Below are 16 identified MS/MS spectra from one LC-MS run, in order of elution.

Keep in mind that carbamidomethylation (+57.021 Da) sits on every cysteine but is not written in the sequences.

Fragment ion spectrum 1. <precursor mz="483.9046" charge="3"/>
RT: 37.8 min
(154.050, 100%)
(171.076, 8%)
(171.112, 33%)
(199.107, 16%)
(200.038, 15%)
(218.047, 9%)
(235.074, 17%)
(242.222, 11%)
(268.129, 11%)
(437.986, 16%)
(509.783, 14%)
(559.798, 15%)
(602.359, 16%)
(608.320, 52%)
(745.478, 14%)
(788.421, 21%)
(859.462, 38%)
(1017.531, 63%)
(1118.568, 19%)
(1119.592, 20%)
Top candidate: SM(+15.99)PTSAAADRVAEK
Confidence: 0.90
Bond coverage: 6 of 13
Fragment ions: y10 (1017.531), y12++ (608.320), y8 (859.462), internal-VA (171.112), y7 (788.421), y11 (1118.568), b2 (235.074), internal-PT (199.107), y5 (602.359), y11++ (559.798), b3-CH4SO (268.129), b2-CH4SO (171.076)

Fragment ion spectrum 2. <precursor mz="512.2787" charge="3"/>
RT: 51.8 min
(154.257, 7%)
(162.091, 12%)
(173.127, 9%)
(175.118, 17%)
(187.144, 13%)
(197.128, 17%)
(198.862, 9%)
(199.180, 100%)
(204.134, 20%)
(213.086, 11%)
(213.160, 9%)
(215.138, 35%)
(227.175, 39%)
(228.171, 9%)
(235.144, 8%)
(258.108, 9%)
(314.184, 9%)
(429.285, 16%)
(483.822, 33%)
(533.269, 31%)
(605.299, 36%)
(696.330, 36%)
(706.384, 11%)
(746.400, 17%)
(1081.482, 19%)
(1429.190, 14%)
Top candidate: LLVKQEQYNSQGK
Confidence: 0.99
Bond coverage: 6 of 12
Fragment ions: a2 (199.180), b2 (227.175), y6 (696.330), y10++ (605.299), y5 (533.269), y2 (204.134), y9 (1081.482), y3-H2O (314.184), internal-QE (258.108), internal-LV (213.160), internal-VK (228.171)

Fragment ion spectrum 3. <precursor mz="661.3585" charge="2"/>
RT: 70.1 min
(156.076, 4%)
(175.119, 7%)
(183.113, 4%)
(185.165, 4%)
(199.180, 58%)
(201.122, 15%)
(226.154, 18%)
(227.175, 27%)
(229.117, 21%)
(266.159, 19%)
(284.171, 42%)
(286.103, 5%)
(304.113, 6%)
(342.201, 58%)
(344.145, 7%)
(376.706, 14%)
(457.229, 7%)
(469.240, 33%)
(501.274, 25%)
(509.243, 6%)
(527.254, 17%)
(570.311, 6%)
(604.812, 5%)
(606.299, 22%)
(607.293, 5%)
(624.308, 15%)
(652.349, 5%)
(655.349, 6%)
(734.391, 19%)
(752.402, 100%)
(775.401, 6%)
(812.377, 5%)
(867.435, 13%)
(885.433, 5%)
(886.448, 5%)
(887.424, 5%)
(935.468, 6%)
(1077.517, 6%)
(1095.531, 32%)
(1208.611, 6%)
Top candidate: ILDLDPKAGDHK
Confidence: 0.99
Bond coverage: 8 of 11
Fragment ions: y7 (752.402), b3 (342.201), a2 (199.180), y2 (284.171), internal-PKAGD (469.240), y10 (1095.531), b2 (227.175), internal-PKAGDH (606.299), internal-LD (229.117), y7-H2O (734.391), y2-H2O (266.159), internal-PK (226.154), y5 (527.254), internal-LD-CO (201.122), y7++ (376.706), y8 (867.435), internal-LDLD (457.229), internal-DLD (344.145), b5 (570.311), y10-H2O (1077.517), y6 (655.349), y5-H2O (509.243), y11 (1208.611), y11++ (604.812), prec-H2O++ (652.349)

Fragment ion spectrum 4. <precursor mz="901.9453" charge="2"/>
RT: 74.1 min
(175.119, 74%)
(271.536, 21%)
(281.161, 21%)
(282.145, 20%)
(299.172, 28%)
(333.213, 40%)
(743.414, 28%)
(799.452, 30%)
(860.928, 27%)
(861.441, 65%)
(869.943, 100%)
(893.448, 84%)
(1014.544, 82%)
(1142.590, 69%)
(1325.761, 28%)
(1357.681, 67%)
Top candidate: QAVM(+15.99)NTQNTFYSVKR
Confidence: 0.90
Bond coverage: 6 of 14
Fragment ions: prec-CH4SO++ (869.943), prec-NH3++ (893.448), y8 (1014.544), y1 (175.119), y9 (1142.590), y11 (1357.681), y6 (799.452), b3 (299.172), b3-H2O (281.161), b3-NH3 (282.145)

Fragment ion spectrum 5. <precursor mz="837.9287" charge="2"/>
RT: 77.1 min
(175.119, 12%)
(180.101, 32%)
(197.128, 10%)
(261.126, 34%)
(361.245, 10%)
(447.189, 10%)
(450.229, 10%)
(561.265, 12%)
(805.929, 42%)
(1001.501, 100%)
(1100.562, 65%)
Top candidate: IM(+15.99)ADKVYTSAEFKR
Confidence: 0.90
Bond coverage: 5 of 13
Fragment ions: y8 (1001.501), y9 (1100.562), prec-CH4SO++ (805.929), b2 (261.126), y1 (175.119), b2-CH4SO (197.128), b4 (447.189)

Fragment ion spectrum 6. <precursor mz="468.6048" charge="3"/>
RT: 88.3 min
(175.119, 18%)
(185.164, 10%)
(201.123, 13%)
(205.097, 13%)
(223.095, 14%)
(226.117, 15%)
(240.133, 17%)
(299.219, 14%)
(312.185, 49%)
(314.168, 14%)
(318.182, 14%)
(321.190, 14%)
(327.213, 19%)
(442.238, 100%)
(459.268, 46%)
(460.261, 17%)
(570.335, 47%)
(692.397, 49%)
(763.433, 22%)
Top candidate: RGIDKAAGFLVEK
Confidence: 0.90
Bond coverage: 5 of 12
Fragment ions: b4 (442.238), y6 (692.397), b6-H2O++ (312.185), b5 (570.335), y7 (763.433), b3 (327.213), internal-GFL (318.182), a3 (299.219), b6++ (321.190), internal-GF (205.097)

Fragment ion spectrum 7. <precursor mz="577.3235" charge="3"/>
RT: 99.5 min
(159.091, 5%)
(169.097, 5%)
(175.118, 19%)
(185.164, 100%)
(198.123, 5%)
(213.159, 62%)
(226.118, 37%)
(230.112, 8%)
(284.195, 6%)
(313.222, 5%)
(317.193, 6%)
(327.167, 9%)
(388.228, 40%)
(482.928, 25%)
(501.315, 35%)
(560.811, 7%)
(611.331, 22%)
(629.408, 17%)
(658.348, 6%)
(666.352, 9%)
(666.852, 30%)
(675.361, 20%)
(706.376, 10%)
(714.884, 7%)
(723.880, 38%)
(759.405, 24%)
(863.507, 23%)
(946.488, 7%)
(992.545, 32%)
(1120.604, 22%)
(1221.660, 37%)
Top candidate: VIAPQTQESFKIAAAR
Confidence: 0.99
Bond coverage: 12 of 15
Fragment ions: a2 (185.164), b2 (213.159), y4 (388.228), y13++ (723.880), internal-PQ (226.118), y11 (1221.660), y5 (501.315), y9 (992.545), y12-NH3++ (666.852), y13+++ (482.928), y14++ (759.405), y8 (863.507), y10 (1120.604), y11++ (611.331), y12++ (675.361), y1 (175.118), y6 (629.408), internal-PQT (327.167), y12-H2O++ (666.352), internal-QT (230.112), y10++ (560.811), y13-H2O++ (714.884), y3 (317.193), b3 (284.195), internal-AP (169.097), internal-PQ-CO (198.123), internal-KIA (313.222)

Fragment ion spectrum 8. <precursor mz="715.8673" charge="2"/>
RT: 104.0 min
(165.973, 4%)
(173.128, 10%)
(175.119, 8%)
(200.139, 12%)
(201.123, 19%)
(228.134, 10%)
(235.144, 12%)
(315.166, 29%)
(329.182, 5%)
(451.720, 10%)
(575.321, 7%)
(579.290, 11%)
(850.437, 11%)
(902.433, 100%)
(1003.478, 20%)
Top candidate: TVNLTPPEPGSYR
Confidence: 0.99
Bond coverage: 6 of 12
Fragment ions: y8 (902.433), b3 (315.166), y9 (1003.478), b2 (201.123), internal-NL-CO (200.139), y5 (579.290), internal-NL (228.134), a2 (173.128), y8++ (451.720), y1 (175.119), internal-NLT (329.182)

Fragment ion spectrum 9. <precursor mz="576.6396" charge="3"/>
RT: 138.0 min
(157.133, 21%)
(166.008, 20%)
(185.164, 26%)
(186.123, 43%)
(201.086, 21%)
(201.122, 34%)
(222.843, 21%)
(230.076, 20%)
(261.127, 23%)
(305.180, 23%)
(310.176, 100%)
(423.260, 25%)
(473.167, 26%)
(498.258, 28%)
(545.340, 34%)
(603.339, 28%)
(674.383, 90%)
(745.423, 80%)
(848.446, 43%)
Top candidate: FGKLVEAADNLM(+15.99)IYK
Confidence: 0.90
Bond coverage: 5 of 14
Fragment ions: y2 (310.176), b6 (674.383), b7 (745.423), internal-GK (186.123), y7-CH4SO (848.446), b5 (545.340), y3 (423.260), internal-LM(+15.99) (261.127), internal-EA (201.086), internal-DN (230.076)

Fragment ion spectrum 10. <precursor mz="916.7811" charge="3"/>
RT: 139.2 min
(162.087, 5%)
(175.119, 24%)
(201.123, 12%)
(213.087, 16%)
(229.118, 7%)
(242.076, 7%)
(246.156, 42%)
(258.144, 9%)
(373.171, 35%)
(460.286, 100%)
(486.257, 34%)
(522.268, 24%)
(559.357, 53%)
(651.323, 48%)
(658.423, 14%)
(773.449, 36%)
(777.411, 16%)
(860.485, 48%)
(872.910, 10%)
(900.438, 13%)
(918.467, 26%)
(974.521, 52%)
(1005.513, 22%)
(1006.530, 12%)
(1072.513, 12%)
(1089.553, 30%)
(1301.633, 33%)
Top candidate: IDSGLLKYDPSGSGGPDDNSDVVTIAR
Confidence: 0.99
Bond coverage: 14 of 26
Fragment ions: y4 (460.286), y5 (559.357), y9 (974.521), y12++ (651.323), y8 (860.485), y2 (246.156), y7 (773.449), b4 (373.171), b5 (486.257), y12 (1301.633), y10 (1089.553), y1 (175.119), b9 (1005.513), internal-DP (213.087), y6 (658.423), a2 (201.123), y10-NH3 (1072.513), internal-SGL (258.144), b2 (229.118)

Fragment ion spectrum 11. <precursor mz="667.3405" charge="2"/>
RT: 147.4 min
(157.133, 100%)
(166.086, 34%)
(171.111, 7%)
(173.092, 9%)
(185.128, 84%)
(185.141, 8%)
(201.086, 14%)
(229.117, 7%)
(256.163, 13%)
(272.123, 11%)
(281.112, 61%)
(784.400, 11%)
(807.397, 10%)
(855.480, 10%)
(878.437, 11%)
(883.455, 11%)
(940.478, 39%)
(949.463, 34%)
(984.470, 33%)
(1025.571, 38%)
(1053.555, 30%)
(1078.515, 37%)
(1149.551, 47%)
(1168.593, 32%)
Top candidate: ALAEAAREAGLDF
Confidence: 0.99
Bond coverage: 9 of 12
Fragment ions: a2 (157.133), b2 (185.128), y2 (281.112), y11 (1149.551), b10 (940.478), a11 (1025.571), y10 (1078.515), y1 (166.086), y9 (949.463), b12 (1168.593), b11 (1053.555), internal-AE (201.086), b3 (256.163), b9 (883.455), internal-AEA (272.123), y8 (878.437), y7 (807.397), internal-AE-CO (173.092), internal-LD (229.117), internal-GL (171.111)

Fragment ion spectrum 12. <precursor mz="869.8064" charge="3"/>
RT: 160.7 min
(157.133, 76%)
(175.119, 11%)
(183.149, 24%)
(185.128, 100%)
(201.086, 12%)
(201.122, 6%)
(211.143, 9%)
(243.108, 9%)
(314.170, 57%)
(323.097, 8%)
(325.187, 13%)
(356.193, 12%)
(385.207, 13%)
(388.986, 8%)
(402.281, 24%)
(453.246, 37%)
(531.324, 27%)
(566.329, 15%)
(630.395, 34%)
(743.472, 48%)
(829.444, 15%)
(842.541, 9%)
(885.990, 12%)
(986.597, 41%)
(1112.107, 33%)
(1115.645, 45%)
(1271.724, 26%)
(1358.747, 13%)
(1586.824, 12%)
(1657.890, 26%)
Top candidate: ALEAPLNQIANNSGVEGSVIVEKVR
Confidence: 0.99
Bond coverage: 16 of 24
Fragment ions: b2 (185.128), a2 (157.133), b3 (314.170), y6 (743.472), y10 (1115.645), y9 (986.597), internal-PLNQ (453.246), y5 (630.395), y21++ (1112.107), y4 (531.324), y12 (1271.724), y16 (1657.890), y3 (402.281), internal-PL-CO (183.149), y16++ (829.444), internal-PLNQI (566.329), internal-PLN (325.187), b4 (385.207), y13 (1358.747), y15 (1586.824), internal-LNQ (356.193), internal-EA (201.086), y17++ (885.990), y1 (175.119), y7 (842.541), internal-NQ (243.108), internal-PL (211.143)

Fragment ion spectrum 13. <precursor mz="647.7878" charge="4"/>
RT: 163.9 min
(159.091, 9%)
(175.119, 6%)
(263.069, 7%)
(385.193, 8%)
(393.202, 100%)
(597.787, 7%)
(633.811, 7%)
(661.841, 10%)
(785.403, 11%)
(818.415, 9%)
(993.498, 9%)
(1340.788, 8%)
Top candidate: M(+15.99)DSDCWDVQLKFFDPENNRR
Confidence: 0.90
Bond coverage: 5 of 19
Fragment ions: y6++ (393.202), y6 (785.403), y10++ (661.841), imm W (159.091), internal-NNR (385.193), b2 (263.069), y9++ (597.787), y1 (175.119)

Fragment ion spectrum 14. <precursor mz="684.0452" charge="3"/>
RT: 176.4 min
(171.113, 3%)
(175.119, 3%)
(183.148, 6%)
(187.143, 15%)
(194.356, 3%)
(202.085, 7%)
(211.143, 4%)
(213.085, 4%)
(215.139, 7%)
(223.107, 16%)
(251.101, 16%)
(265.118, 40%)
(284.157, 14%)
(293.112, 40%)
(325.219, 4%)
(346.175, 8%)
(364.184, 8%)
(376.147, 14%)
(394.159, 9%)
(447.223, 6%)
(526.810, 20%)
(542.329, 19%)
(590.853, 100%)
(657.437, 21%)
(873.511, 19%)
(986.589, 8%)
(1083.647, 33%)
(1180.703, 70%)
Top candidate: YETLSYLPPLTDLQIRK
Confidence: 0.90
Bond coverage: 7 of 16
Fragment ions: y10++ (590.853), y10 (1180.703), b2 (293.112), a2 (265.118), y9 (1083.647), y5 (657.437), y9++ (542.329), y7 (873.511), internal-SY-CO (223.107), internal-SY (251.101), internal-TL-CO (187.143), b3-H2O (376.147), b3 (394.159), internal-LSY-H2O (346.175), internal-LSY (364.184), y8 (986.589), internal-TL (215.139), internal-LP-CO (183.148), internal-LP (211.143)

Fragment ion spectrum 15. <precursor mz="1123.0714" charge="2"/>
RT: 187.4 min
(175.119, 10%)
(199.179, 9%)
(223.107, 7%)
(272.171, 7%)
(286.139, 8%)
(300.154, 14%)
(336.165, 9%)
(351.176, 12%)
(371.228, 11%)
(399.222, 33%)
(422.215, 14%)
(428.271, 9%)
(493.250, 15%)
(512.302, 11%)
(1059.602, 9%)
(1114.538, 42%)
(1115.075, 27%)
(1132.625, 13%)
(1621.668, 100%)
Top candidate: NVHAAYTLEDFVQSLERPR
Confidence: 0.90
Bond coverage: 6 of 18
Fragment ions: b5 (493.250), b4 (422.215), b3 (351.176), y1 (175.119), y3 (428.271), y2 (272.171)

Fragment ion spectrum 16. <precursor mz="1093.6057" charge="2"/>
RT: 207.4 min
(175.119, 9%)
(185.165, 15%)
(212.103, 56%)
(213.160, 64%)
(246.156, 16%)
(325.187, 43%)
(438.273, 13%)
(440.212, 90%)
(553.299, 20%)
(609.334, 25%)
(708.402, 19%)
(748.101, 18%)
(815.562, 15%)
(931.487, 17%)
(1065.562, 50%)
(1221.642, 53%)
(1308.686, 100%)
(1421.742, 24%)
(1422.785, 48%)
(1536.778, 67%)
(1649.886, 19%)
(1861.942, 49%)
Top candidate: LVLPNLDLSGVDELVTYVAR
Confidence: 0.99
Bond coverage: 11 of 19
Fragment ions: y12 (1308.686), internal-PNLD (440.212), y14 (1536.778), b2 (213.160), internal-PN (212.103), y11 (1221.642), y9 (1065.562), internal-LPN (325.187), y5 (609.334), y13 (1421.742), internal-PNLDL (553.299), y6 (708.402), y15 (1649.886), y2 (246.156), a2 (185.165), internal-LPNL (438.273), y1 (175.119)

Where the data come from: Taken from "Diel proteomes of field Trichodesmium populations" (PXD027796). Sample details: organism: Trichodesmium; material: colonies of mixed morphology; setting: open ocean surface, subtropical Atlantic; extract: SDS protein extract, tryptic digest. The peptides result from digestion with trypsin. What were the spectra measured on? Q Exactive HF.